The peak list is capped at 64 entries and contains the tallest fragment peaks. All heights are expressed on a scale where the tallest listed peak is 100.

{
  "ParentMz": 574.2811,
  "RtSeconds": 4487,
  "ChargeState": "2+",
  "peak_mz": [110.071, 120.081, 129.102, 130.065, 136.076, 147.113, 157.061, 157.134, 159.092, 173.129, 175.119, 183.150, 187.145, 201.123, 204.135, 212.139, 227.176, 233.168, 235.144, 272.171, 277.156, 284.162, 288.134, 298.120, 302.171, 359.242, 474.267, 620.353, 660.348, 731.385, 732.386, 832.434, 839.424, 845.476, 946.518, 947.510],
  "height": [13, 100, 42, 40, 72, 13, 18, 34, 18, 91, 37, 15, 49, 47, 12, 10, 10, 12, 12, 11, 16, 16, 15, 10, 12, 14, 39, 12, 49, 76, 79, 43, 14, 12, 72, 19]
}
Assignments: 175.119 (y1 +R); 359.242 (y3 +IA); 474.267 (y4 +D); 660.348 (y5 +W); 731.385 (y6 +A); 832.434 (y7 +T); 298.120 (b2-H2O); 288.134 (a2); 159.092 (W immonium)
Assignment: EWTAWDIAR
Confidence: 0.99
Formula: C53H74N14O15 | Calculated mass: 1146.5458 Da | Precursor error: +1.6 ppm | Share of listed intensity explained: 26% | Cleavages seen: 6 of 8 | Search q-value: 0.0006 | Species: Solanum lycopersicum | Residues the ladder does not order: E1-W2, I7-A8

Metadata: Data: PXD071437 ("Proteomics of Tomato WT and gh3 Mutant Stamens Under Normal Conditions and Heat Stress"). Sample organism: Solanum lycopersicum. Sample conditions: strain: Micro-Tom; material: stamens from 10 mm floral buds. Peptides were generated by digestion with trypsin. The peptides were measured on Q Exactive.